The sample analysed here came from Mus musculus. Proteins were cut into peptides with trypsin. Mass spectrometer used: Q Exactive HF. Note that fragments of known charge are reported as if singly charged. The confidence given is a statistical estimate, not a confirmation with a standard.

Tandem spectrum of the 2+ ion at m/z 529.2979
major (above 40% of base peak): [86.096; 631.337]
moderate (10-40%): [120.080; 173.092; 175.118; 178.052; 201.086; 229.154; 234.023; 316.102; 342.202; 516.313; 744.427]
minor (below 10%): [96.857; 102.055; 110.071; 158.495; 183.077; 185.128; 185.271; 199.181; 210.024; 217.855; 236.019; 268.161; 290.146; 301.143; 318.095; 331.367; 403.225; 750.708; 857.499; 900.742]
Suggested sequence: EALLDLIDR
Match probability: 0.99
Modified residues: none; Precursor mass error: -0.3 ppm; Intensity explained: 64%; Species: Mus musculus; Peptide ends: one end was not made by the enzyme
Peak assignments: 86.10: imm L/I, 102.06: a1, 173.09: a2, 175.12: y1, 183.08: b2-H2O, 185.13: AL internal, 201.09: b2, 290.15: y2, 342.20: LLD internal, 403.23: y3, 516.31: y4, 631.34: y5, 744.43: y6, 857.50: y7